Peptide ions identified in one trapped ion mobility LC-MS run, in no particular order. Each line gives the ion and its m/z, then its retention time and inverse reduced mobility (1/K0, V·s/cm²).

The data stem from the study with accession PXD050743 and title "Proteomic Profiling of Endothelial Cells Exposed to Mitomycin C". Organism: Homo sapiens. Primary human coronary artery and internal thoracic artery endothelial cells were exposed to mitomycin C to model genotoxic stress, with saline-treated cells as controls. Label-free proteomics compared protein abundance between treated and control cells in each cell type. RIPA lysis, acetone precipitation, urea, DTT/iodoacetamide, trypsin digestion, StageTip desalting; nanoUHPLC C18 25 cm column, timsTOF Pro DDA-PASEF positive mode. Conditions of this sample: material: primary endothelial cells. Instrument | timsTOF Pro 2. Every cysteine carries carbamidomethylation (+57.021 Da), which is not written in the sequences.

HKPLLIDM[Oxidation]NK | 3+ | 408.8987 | 10.9 min | 0.746
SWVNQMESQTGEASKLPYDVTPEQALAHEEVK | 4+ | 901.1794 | 47.4 min | 1.093
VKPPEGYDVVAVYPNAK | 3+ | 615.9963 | 30.3 min | 0.830
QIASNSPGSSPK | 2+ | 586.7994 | 7.1 min | 0.904
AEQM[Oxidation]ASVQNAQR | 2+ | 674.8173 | 6.6 min | 0.930
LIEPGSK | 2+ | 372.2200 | 9.8 min | 0.734
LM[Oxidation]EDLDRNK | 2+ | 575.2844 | 8.2 min | 0.905
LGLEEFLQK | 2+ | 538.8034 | 45.7 min | 0.855
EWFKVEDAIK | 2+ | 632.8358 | 35.1 min | 0.978
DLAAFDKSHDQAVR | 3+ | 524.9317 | 15.9 min | 0.830
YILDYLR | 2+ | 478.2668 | 41.4 min | 0.847
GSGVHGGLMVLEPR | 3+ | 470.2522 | 28.9 min | 0.791
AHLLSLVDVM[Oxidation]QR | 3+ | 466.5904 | 34.4 min | 0.778
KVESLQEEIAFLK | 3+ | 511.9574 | 43.1 min | 0.808
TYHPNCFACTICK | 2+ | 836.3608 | 19.3 min | 1.066
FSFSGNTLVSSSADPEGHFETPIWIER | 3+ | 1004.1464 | 55.6 min | 1.034
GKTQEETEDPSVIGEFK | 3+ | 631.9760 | 25.2 min | 0.849
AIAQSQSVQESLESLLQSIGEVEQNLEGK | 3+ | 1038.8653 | 64.1 min | 1.215
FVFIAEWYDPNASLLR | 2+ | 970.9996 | 61.3 min | 1.180
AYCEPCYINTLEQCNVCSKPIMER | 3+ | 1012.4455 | 38.8 min | 1.038
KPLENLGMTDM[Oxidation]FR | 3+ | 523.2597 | 28.5 min | 0.766
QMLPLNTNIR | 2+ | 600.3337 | 33.7 min | 0.938